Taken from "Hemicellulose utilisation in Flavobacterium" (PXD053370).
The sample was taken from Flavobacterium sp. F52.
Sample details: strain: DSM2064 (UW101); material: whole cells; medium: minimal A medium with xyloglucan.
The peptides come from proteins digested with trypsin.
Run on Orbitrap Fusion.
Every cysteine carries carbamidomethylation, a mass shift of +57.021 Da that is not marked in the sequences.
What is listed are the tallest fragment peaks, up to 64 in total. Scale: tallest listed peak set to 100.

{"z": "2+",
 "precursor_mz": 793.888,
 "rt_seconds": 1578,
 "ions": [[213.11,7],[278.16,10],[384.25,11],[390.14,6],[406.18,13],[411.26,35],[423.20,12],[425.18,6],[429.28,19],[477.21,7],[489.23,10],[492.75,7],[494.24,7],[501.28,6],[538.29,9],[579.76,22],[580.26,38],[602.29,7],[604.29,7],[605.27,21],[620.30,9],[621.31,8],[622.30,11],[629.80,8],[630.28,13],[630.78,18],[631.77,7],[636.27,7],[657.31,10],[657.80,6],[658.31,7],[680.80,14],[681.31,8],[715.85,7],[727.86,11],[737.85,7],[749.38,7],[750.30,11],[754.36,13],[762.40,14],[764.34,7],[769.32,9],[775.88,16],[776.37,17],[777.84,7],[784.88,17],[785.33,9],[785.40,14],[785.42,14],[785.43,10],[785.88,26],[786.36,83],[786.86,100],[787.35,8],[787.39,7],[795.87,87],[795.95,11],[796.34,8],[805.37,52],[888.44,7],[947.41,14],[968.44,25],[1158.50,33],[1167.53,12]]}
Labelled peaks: y5 636.27 | y8 +PDV 947.41 | y10 +PN 1158.50 | y10++ 579.76 | y11++ +T 630.28 | y12++ +T 680.80 | b4 429.28 | b4-H2O 411.26 | precursor-H2O++ 784.88 | y11++ isotope 630.78
First choice: LLTTPNPDVNEDMK (probable, 90%)
Mods: none
Chemical formula: C67H111N17O25S
Intensity explained: 18%
Bonds covered: 5 of 13
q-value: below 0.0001
Measured neutral mass: 1585.761 Da
Order not shown by the fragments: P5-N6, P7-V9, N10-K14